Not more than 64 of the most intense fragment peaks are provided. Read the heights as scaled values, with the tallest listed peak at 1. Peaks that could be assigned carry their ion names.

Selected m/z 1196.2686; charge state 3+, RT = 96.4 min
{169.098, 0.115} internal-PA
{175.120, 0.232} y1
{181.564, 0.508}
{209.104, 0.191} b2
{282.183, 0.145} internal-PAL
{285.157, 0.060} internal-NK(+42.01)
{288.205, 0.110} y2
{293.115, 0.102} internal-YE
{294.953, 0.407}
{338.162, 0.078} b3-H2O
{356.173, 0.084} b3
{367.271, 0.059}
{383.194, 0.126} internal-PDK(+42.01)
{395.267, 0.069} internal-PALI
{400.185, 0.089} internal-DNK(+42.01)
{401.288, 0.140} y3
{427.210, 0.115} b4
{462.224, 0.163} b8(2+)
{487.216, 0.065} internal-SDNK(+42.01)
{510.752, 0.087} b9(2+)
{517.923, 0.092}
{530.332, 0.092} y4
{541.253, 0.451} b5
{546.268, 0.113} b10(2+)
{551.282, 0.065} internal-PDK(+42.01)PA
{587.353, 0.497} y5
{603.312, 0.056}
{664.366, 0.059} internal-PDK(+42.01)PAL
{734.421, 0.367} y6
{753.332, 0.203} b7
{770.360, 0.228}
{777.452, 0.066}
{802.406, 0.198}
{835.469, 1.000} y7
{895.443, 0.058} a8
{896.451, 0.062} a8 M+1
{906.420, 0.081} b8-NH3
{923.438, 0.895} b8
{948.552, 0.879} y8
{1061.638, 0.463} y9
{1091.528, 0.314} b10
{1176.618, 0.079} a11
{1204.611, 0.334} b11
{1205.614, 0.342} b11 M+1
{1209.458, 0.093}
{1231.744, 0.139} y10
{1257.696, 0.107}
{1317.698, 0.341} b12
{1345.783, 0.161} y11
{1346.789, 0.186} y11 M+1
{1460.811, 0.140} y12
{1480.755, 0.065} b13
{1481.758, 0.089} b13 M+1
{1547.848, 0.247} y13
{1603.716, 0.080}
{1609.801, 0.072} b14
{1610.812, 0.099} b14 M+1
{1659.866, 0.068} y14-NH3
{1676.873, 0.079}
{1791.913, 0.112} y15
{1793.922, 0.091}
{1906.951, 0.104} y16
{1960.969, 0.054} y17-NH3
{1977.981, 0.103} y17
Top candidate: HAFANPDK(+42.01)PALIYEADDESDNK(+42.01)IITFGELLR
Estimated probability: 0.90
Modifications: acetylation on K8 and acetylation on K22 | Elemental formula: C161H244N40O53 | Precursor mass error: +5.9 ppm | Backbone bonds with an ion: 27 of 30 | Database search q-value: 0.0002 | Source protein: Acetyl-coenzyme A synthetase 2 (ACS2, P52910) | Protein positions: 100-130 | Taxon: Saccharomyces cerevisiae

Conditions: The sample was prepared from Saccharomyces cerevisiae. The sample: material: cells; medium: medium lacking leucine and uracil. Protein digestion was performed with trypsin. MS/MS on Orbitrap Eclipse, fragmentation by HCD.